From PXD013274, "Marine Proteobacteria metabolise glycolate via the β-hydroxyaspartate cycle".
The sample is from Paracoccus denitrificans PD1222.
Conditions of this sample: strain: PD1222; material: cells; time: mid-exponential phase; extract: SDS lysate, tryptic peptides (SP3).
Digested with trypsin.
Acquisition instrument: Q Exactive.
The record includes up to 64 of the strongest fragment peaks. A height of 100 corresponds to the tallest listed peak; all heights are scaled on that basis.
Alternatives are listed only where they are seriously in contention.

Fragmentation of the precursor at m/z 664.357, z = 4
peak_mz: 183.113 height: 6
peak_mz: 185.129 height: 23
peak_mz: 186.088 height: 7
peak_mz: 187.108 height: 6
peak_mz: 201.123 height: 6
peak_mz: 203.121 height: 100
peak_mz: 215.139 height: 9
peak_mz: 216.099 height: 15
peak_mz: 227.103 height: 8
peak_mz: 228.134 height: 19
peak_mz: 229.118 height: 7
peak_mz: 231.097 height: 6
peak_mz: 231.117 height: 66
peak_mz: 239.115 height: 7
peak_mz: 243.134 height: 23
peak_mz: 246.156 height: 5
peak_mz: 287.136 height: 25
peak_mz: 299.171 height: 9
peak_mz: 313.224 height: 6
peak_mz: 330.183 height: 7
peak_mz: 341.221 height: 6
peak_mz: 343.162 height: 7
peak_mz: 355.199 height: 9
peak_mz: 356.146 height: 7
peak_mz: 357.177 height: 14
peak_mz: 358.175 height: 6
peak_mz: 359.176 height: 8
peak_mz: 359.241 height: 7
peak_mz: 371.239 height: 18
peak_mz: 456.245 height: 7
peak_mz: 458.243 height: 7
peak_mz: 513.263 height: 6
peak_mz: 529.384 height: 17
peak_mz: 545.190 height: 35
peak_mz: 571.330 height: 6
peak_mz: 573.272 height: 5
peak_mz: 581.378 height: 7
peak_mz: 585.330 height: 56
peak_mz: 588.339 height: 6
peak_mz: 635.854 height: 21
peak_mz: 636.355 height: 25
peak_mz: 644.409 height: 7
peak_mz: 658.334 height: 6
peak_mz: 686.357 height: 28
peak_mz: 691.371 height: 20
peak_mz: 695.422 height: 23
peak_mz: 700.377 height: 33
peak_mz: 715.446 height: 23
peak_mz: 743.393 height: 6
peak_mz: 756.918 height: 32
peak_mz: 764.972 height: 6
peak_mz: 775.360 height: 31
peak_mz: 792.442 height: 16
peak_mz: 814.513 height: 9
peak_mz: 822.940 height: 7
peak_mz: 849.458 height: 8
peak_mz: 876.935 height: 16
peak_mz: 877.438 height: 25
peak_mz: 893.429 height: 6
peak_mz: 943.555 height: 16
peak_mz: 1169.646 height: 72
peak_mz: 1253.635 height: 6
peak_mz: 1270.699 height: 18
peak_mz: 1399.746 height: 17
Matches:
  VMVGAIDVATNAIETPEEVADILRK - 99%
PTMs: none
Formula: C115H196N30O39S
Backbone bonds with an ion: 16 of 24
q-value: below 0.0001
Order not shown by the fragments: V1-M2, G4-A5, V8-T10, P16-E17, I22-K25
Fragment ions:
203.121,a_2
1169.646,y_10
231.117,b_2
585.330,y_10 2+
700.377,y_12 2+
756.918,y_13 2+
686.357,b_7
287.136,internal ATN
636.355,y_11 2+ iso1
715.446,y_6
185.129,internal AI
243.134,internal IE
635.854,y_11 2+
691.371,y_12-H2O 2+
228.134,internal VGA
1270.699,y_11
1399.746,y_12
529.384,y_4
943.555,y_8
792.442,y_14 2+
216.099,internal TN
357.177,internal GAID
215.139,internal IE-CO
299.171,internal NAI
814.513,y_7
227.103,internal PE
849.458,y_15 2+
359.176,internal MVGA
356.146,internal PEE
458.243,b_5
330.183,b_3
644.409,y_5
186.088,internal NA
229.118,internal ID
231.097,internal ET
571.330,b_6
201.123,internal ID-CO
358.175,internal ATNA
341.221,internal VGAI